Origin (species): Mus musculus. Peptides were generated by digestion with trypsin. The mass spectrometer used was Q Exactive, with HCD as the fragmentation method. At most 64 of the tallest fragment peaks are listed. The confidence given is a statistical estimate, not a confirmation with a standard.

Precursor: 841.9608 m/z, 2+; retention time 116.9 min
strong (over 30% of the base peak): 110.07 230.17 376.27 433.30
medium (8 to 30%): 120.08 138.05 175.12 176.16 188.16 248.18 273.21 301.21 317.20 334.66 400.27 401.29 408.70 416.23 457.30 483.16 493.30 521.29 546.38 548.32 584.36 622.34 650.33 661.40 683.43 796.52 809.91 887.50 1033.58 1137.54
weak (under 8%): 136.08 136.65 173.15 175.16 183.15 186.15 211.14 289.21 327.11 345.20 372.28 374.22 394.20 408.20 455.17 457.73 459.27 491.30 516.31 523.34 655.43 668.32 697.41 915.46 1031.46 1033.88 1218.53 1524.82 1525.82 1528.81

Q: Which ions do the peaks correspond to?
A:
y1	376.27
y3	546.38
y4	661.40
y8	1033.58
b1	317.20
b2	374.22
b3	521.29
b4	650.33
b9	1137.54
a1	289.21
a3	493.30
a4	622.34
Imm-F	120.08
tag ion	230.17

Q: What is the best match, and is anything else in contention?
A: [TMT6plex]-SGFEPGAFDGLK[TMT6plex]
Confidence: 99%

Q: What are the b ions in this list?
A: b1, b2, b3, b4 and b9.

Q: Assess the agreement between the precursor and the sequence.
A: m/z (calc) = 841.9613; error = -0.6 ppm.